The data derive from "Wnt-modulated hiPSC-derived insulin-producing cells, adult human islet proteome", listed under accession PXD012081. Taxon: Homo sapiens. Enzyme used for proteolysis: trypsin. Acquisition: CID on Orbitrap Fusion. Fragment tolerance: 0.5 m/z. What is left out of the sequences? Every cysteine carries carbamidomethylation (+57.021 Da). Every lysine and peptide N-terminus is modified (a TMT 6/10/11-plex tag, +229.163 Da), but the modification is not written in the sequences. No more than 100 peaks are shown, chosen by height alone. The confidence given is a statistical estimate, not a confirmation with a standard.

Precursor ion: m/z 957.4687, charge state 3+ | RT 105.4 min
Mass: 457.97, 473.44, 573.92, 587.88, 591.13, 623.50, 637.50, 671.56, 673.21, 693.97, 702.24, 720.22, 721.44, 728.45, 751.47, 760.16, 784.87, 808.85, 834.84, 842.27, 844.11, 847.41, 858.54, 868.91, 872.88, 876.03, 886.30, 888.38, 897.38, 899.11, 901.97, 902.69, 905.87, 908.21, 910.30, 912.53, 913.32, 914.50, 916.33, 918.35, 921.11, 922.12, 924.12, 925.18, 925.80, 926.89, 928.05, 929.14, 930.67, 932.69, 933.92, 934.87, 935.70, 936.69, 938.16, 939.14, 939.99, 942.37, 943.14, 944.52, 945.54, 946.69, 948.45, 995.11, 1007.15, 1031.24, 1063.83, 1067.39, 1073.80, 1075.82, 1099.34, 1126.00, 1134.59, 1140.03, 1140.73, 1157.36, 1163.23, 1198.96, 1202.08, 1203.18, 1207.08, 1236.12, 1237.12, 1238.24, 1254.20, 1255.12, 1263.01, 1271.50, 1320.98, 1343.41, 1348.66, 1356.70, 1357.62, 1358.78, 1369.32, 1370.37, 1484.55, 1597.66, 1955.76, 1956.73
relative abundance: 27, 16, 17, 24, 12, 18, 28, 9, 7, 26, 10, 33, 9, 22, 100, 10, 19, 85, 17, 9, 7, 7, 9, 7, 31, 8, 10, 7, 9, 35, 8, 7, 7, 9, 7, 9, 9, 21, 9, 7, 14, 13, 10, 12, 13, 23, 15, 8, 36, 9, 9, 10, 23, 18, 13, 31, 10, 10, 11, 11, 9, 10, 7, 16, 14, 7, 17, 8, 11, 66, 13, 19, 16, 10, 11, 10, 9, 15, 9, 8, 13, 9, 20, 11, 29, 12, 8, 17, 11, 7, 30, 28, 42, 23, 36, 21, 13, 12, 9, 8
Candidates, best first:
* VEVKPYVLDDQMCDECQGAR: 99%
PTMs: only the fixed ones
Elemental formula: C115[13C]8H198N30[15N]2O40S3
Precursor mass error: +1.0 ppm
Explained intensity: 41%
Taxon: Homo sapiens
Stretches of unproven order: V3-K4, C13-D14, C16-A19
Fragment annotation: y5 (591.13); y6 (720.22); y8 (995.11); y10 (1254.20); y11 (1369.32); y15^2 (930.67); y18^2 (1207.08); y19^2 (1271.50); b4 (914.50); b6^2 (587.88); b7^2 (637.50); b8^2 (693.97); b9^2 (751.47); b10^2 (808.85); b11^2 (872.88); b14^2 (1075.82); b15^2 (1140.73); b19^2 (1348.66); b4-NH3 (897.38); b2 or b4^2 (457.97); y10 isotope (1255.12); y11 isotope (1370.37)